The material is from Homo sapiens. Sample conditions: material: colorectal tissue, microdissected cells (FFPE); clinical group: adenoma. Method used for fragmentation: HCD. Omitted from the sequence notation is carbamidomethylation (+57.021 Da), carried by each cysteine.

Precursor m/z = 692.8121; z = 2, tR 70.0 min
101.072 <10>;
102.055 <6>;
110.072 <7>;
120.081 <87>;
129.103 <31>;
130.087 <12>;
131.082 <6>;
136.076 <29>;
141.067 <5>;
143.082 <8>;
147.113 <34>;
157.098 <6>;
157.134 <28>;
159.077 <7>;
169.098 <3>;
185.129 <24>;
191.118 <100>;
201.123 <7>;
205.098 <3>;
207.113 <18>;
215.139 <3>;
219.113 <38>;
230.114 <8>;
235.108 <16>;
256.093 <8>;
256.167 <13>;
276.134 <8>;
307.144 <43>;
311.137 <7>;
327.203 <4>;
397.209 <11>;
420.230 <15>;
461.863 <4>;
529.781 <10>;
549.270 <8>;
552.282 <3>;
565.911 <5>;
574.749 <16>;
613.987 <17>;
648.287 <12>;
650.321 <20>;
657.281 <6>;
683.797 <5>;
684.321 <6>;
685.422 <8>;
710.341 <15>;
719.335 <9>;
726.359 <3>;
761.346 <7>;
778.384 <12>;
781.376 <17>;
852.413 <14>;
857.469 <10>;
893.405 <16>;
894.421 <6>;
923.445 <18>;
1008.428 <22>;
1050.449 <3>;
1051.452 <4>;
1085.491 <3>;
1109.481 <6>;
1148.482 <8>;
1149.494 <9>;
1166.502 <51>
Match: AFGTDDQTEICK
Conf.: 99%
Molecular formula: C57H89N15O23S | Monoisotopic mass: 1383.5976 Da | Intensity explained: 64% | Cleavages seen: 11 of 11 | Species: Homo sapiens | Stretches of unproven order: none
Annotated peaks:
147.113 → y1
307.144 → y2
420.230 → y3
549.270 → y4
650.321 → y5
778.384 → y6
893.405 → y7
1008.428 → y8
1109.481 → y9
1166.502 → y10
657.281 → y11^2
219.113 → b2
276.134 → b3
129.103 → y1-H2O
130.087 → y1-NH3
761.346 → y6-NH3
1148.482 → y10-H2O
574.749 → y10-H2O^2
648.287 → y11-H2O^2
191.118 → a2
683.797 → parent-H2O^2
131.082 → internal GT-CO
141.067 → internal GT-H2O
159.077 → internal GT
205.098 → internal FG
230.114 → internal QT
101.072 → imm Q
102.055 → imm E
120.081 → imm F
1149.494 → y10-H2O M+1